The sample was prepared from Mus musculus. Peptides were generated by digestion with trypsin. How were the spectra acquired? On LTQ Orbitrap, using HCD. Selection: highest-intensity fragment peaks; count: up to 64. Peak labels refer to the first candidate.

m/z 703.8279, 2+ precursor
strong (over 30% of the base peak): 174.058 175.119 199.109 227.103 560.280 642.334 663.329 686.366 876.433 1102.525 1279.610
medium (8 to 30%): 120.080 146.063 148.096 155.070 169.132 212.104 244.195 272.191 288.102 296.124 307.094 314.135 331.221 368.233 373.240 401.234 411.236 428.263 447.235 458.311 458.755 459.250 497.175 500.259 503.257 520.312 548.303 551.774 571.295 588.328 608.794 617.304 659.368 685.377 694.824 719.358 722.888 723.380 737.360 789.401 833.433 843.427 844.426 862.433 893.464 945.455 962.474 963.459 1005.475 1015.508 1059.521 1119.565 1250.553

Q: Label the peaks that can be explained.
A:
175.12,y_1 +R
331.22,y_2 +R
588.33,y_5 +AGE
659.37,y_6 +A
893.46,y_8 +SF
447.24,y_8(2+)
1119.57,y_10 +PE
560.28,y_10(2+)
617.30,y_11(2+) +N
174.06,b_1 +[Acetyl]-M
288.10,b_2 +N
500.26,y_4-NH3
571.30,y_5-NH3
642.33,y_6-NH3
789.40,y_7-NH3
876.43,y_8-NH3
1005.48,y_9-NH3
1102.53,y_10-NH3
551.77,y_10-NH3(2+)
608.79,y_11-NH3(2+)
497.18,b_4-NH3
146.06,a_1
694.82,precursor-H2O(2+)
199.11,PE-CO internal
212.10,NP internal
227.10,PE internal
296.12,PES-H2O internal
314.14,PES internal
120.08,immonium F

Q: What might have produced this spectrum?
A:
1. [Acetyl]-MNPESFAAGERR	0.99

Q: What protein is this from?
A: O-phosphoseryl-tRNA(Sec) selenium transferase (Sepsecs, Q6P6M7), residues 1 to 12.

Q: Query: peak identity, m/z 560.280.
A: m/z 560.280 is due to y_10(2+), that is, the last 10 residues (PESFAAGERR), charge 2+.

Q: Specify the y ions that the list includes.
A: y1, y2, y5, y6, y8, y10 and y11.

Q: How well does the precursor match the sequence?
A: The calculated value is m/z 703.8277, and the resulting error is +0.3 ppm.